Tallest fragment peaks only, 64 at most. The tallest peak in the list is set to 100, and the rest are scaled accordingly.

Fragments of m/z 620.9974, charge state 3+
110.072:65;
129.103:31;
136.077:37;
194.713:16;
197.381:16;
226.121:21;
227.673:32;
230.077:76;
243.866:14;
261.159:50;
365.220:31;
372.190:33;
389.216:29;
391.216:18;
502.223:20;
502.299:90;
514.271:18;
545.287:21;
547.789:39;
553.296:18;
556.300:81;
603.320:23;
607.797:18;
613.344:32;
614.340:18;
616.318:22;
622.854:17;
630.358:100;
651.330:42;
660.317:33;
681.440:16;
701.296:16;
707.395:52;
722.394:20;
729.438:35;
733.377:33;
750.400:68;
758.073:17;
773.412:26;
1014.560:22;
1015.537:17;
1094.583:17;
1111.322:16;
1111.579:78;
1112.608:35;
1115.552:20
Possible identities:
1) DNIK(carb)HVPGGGNVQIQNK	90%
PTMs: carbamylation on K4; Formula: C78H129N27O26; Matched intensity: 66%; Bond coverage: 10 of 16; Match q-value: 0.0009; Organism: Homo sapiens; Order not shown by the fragments: D1-N2, I3-K4, G8-N11, N16-K17
Marked peaks: H immonium = 110.072 | y1-H2O = 129.103 | b2 = 230.077 | y2 = 261.159 | y6++ = 365.220 | y3-NH3 = 372.190 | y3 = 389.216 | y4 = 502.299 | b4 = 514.271 | y11-NH3++ = 547.789 | y11++ = 556.300 | b12-NH3++ = 607.797 | y5-NH3 = 613.344 | b12++ = 616.318 | y5 = 630.358 | b5 = 651.330 | y6 = 729.438 | b6-NH3 = 733.377 | b6 = 750.400 | y10 = 1014.560 | y11-NH3 = 1094.583 | y11 = 1111.579 | b11-NH3 = 1115.552

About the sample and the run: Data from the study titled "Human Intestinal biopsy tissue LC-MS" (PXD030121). The sample was prepared from Homo sapiens. Conditions of this sample: material: colon biopsy tissue; clinical group: severe ulcerative colitis; treatment: none (no infliximab history). Cleaved with trypsin. Mass spectrometer: Orbitrap Exploris 480. Fragmentation method: HCD.